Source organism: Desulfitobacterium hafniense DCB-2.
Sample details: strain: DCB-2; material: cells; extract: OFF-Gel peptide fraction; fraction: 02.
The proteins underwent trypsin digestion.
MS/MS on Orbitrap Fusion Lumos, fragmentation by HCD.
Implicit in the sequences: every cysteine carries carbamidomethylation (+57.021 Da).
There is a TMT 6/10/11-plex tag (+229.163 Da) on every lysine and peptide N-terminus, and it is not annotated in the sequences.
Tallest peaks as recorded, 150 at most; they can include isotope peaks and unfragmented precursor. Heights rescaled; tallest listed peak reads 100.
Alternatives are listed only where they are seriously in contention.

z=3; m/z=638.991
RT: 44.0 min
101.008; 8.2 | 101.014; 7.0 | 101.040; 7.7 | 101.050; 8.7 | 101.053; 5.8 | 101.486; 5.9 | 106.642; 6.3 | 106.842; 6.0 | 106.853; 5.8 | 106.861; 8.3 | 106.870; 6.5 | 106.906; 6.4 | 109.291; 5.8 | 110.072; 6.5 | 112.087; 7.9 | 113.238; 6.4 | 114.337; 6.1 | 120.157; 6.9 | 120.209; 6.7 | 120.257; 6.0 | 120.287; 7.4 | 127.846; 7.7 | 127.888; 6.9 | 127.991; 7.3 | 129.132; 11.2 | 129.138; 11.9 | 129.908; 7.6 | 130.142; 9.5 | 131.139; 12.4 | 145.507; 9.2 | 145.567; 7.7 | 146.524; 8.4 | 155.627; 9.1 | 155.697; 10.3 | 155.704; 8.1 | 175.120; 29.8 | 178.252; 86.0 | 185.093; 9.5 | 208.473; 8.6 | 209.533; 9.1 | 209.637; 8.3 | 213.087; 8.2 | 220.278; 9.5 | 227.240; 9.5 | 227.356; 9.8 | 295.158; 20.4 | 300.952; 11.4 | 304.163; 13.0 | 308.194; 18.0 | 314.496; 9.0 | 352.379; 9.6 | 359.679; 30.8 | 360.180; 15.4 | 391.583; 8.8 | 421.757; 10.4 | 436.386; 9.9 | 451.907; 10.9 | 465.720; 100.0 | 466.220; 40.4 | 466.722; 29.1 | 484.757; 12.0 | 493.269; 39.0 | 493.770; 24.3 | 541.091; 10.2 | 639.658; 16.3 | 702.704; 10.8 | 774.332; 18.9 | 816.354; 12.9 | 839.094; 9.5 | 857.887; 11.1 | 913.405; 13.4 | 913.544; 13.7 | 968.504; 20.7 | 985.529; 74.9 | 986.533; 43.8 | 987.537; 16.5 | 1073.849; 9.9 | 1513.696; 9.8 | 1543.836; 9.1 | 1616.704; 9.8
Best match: RQENLDPDEERER
Estimated confidence: probable, 90%
PTMs: only the fixed ones
Formula: C74[13C]4H128N25[15N]O30
Cleavages seen: 5 of 12
Protein: Uncharacterized protein (Dhaf_2661, B8FW75)
Stretches of unproven order: R1-D6, P7-D8, E10-R11
Assignments: 112.087 imm(R-17) | 129.132 reporter | 129.138 reporter | 130.142 reporter | 131.139 reporter | 175.120 y1 | 295.158 y4^2 | 304.163 y2 | 359.679 y5^2 | 360.180 y5^2+i | 465.720 y7^2 | 466.220 y7^2+i | 466.722 y7^2+2i | 484.757 b6-17^2 | 493.269 b6^2 | 493.770 b6^2+i | 816.354 y6-17 | 913.405 y7-17 | 968.504 b6-17 | 985.529 b6 | 986.533 b6+i | 987.537 b6+2i